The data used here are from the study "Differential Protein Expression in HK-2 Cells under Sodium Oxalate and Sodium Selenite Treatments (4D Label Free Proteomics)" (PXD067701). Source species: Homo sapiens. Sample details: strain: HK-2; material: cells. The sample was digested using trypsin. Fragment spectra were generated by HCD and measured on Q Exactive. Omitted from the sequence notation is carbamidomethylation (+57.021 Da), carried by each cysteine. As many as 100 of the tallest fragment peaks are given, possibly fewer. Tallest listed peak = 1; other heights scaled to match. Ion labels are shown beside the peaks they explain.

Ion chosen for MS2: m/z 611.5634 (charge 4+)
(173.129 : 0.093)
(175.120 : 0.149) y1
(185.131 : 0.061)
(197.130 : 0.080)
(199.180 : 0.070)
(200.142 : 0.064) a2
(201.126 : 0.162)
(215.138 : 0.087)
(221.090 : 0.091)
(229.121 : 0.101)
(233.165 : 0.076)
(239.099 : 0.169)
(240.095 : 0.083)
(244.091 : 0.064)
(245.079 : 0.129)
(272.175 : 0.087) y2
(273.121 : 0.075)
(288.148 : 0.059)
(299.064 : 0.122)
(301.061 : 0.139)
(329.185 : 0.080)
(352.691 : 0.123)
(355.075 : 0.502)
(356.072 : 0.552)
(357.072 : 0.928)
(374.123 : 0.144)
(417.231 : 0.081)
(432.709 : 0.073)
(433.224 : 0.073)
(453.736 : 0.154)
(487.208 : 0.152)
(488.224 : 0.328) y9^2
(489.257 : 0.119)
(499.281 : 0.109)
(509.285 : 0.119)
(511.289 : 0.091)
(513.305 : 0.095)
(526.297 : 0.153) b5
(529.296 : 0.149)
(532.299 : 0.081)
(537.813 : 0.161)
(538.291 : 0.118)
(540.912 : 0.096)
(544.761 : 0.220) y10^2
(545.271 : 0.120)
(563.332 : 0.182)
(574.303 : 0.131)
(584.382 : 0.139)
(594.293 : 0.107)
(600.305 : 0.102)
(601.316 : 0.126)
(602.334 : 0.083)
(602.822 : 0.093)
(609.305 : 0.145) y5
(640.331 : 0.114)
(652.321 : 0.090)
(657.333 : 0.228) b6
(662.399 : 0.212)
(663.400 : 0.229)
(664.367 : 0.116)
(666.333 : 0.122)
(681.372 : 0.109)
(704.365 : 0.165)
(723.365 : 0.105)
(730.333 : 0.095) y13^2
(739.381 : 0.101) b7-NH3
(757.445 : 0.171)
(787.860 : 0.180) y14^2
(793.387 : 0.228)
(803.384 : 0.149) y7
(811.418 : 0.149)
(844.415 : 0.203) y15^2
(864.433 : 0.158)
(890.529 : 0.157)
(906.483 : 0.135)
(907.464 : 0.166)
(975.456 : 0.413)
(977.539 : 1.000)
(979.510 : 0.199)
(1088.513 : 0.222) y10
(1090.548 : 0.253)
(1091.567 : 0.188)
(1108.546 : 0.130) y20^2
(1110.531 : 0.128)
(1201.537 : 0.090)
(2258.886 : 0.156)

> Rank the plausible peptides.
{"QVLGQMVIDEELLGDGHSYSPR": "99%"}